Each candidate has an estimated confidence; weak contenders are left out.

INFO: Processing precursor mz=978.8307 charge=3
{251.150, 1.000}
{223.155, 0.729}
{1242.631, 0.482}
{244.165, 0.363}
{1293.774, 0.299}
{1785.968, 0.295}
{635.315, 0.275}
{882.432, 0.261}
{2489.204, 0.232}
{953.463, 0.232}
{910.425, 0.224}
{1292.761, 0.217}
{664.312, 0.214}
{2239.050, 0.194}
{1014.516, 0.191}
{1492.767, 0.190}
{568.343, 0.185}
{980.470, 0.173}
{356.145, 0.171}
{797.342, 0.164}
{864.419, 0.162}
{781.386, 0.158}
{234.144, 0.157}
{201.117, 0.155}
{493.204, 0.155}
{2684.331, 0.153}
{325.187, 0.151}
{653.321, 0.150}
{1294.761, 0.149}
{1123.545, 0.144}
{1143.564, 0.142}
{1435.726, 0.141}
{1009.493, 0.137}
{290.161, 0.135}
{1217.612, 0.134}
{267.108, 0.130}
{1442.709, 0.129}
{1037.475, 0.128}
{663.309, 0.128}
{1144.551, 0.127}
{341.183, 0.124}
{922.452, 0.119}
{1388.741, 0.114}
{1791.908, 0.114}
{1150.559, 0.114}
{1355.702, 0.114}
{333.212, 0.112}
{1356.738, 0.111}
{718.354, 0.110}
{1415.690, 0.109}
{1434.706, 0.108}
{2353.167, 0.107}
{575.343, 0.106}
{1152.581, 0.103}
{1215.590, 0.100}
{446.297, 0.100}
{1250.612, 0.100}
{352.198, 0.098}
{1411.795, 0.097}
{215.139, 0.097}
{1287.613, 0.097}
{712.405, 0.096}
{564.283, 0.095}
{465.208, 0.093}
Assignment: HLTETATQATSVTTHIVESSQHEIVSK
Estimated confidence: 0.99
Precursor mass error: -0.9 ppm; Explained intensity: 53%; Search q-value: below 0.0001; Observed mass: 2933.470 Da
Peak assignments:
234.144	y2
333.212	y3
446.297	y4
575.343	y5
712.405	y6
1014.516	y9
1143.564	y10
1242.631	y11
1355.702	y12
1492.767	y13
2353.167	y22
2684.331	y25
251.150	b2
352.198	b3
653.321	b6
882.432	b8
953.463	b9
1442.709	b14
1791.908	b17
2489.204	b23
215.139	y4-NH3(2+)
564.283	b5-H2O
635.315	b6-H2O
864.419	b8-H2O
1037.475	b10-NH3
1123.545	b11-H2O
781.386	b15-H2O(2+)
223.155	a2
267.108	int HE

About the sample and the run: Organism: Schistosoma mansoni. The sample: material: male head; time: adult, 45 days after mouse infection; sex: male. Digestion protease: trypsin.